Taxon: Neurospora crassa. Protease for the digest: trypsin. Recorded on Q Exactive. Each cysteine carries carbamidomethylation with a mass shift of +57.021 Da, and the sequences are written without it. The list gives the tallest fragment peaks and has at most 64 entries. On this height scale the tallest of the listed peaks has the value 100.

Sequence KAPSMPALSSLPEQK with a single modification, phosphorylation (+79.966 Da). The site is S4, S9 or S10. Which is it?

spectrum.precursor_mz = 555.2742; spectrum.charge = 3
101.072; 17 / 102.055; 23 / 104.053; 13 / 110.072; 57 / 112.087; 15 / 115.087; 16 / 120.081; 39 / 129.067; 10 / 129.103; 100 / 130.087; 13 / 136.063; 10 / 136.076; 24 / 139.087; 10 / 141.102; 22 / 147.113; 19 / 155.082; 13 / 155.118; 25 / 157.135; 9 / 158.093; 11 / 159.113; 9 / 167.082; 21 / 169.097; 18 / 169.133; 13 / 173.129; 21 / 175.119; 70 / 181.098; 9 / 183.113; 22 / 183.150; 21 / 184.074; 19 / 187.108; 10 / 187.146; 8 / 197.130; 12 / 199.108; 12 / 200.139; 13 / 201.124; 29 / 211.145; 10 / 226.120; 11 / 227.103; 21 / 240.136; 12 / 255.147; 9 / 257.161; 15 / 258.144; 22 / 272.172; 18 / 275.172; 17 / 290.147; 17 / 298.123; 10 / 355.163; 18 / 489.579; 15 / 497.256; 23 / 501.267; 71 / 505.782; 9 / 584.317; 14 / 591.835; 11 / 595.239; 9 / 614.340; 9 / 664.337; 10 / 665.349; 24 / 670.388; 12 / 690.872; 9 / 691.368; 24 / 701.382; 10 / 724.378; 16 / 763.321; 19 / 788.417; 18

Ion evidence (b5++ at 298.123, b7 at 763.321 and y7 at 788.417) fits S4, not S9. Putting the modification on S4 matches y6 at 701.382, b7 at 763.321 and y7 at 788.417; putting it on S10 does not. The modification is placed on S4, which gives KAPS[Phospho]MPALSSLPEQK.

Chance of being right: 99%
Ion assignments: y1 at 147.113, y2 at 275.172, y4 at 501.267, y6 at 701.382, y7 at 788.417, b2 at 200.139, b5 at 595.239, b5++ at 298.123, b7 at 763.321, y1-H2O at 129.103, y1-NH3 at 130.087, y2-H2O at 257.161, y2-NH3 at 258.144, b2-NH3 at 183.113, b5-H3PO4 at 497.256, b7-H3PO4 at 665.349, int. PEQ at 355.163, immonium Q at 101.072, immonium E at 102.055, immonium M at 104.053